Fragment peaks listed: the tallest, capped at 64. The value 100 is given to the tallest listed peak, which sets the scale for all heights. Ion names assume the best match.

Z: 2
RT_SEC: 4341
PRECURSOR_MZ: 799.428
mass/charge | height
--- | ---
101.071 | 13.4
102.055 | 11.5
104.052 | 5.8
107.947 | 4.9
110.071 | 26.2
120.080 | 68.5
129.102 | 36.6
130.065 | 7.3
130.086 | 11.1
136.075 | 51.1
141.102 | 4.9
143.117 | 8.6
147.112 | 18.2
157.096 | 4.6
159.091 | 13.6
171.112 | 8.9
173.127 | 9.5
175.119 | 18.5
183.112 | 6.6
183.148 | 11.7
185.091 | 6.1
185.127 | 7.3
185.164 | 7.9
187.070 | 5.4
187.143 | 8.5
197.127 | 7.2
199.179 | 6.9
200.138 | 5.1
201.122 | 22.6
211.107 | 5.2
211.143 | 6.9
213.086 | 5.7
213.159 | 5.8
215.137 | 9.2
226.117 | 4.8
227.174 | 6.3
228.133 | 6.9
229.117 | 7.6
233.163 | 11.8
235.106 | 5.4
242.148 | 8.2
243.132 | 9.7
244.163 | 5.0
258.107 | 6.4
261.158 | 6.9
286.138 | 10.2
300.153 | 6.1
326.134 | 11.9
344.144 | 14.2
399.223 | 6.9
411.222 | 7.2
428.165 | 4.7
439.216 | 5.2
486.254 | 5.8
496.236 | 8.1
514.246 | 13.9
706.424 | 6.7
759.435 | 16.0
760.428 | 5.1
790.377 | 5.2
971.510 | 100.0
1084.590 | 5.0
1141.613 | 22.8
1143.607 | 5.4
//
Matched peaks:
| m/z | ion |
|---|---|
| 102.055 | a1+ |
| 201.122 | a2+ |
| 211.107 | b2-H2O+ |
| 229.117 | b2+ |
| 243.132 | y2-H2O+ |
| 286.138 | DIG internal |
| 326.134 | b3-H2O+ |
| 344.144 | b3+ |
| 399.223 | DIGI internal |
| 439.216 | b4-H2O+ |
| 486.254 | y9++ |
| 496.236 | b5-H2O+ |
| 514.246 | b5+ |
| 759.435 | y7+ |
| 971.510 | y9+ |
| 1084.590 | y10+ |
| 1141.613 | y11+ |
ID: EVDIGIPDATGRLEI
Match probability: 0.90
Theoretical neutral mass: 1596.8359 Da | Source protein: vesicle-fusing ATPase (A0A3S8NV19) | Position in protein: 364-378 | Peptide ends: one end was not made by the enzyme

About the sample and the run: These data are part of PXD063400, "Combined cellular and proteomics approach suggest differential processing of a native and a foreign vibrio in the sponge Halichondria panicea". The analysed material came from Halichondria panicea. Conditions of this sample: material: dissociated sponge cells. The digestion used trypsin. The instrument was Q Exactive Plus, and the fragmentation method was HCD.